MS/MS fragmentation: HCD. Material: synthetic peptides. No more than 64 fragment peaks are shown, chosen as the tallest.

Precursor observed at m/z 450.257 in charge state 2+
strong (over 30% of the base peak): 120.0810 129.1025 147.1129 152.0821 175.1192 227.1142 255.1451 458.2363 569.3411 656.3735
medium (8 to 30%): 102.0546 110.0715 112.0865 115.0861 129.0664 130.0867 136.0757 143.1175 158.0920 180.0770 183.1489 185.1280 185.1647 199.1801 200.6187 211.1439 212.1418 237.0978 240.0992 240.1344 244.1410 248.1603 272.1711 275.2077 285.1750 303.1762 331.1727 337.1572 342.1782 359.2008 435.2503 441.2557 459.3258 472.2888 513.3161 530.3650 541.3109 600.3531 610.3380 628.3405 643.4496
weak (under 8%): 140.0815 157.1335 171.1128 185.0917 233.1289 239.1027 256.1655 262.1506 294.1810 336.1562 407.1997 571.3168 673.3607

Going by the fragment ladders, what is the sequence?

In neutral form, the 2+ precursor at m/z 450.257 has a mass of 898.499 Da.

y ladder (C-terminus first), start = water + proton (19.018):
y1 175.1192: +156.1014 = R
y2 272.1711: +97.0519 = P
y3 359.2008: +87.0297 = S
y4 472.2888: +113.0880 = L/I
y5 569.3411: +97.0523 = P
y6 656.3735: +87.0324 = S
Final y -> MH+: 243.13 = possibly D + K, or R + S (order not shown)

b ions, from the N-terminus, starting at a proton (1.007):
b2 244.1410: +243.1337 = possibly D + K, or R + S (order not shown)
b3 331.1727: +87.0317 = S
b5 541.3109: +210.1382 = possibly L/I + P (order not shown)
b6 628.3405: +87.0296 = S
The last b ion falls 253.16 short of MH+ minus water, which corresponds to possibly P + R (order not shown)

Partial sequence: [243.1337]SPLSPR. L stands for leucine or isoleucine, which have the same mass.

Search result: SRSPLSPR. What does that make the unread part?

243.1337 = SR (calculated 243.133)
The whole peptide comes to 898.498 Da, against 898.499 measured.

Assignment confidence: 99%
Fragment assignments:
y1: 175.1192
y5: 569.3411
b2-NH3: 227.1142
y6: 656.3735
y2-NH3: 255.1451
b6: 628.3405
y3: 359.2008
b2: 244.1410
precursor-H2O^2: 441.2557
y1-NH3: 158.0920
y2: 272.1711
y5^2: 285.1750
y4: 472.2888
a5: 513.3161
imm(R-NH3): 112.0865
b5: 541.3109
a3: 303.1762
y3-NH3: 342.1782
b3: 331.1727
b5-H2O^2: 262.1506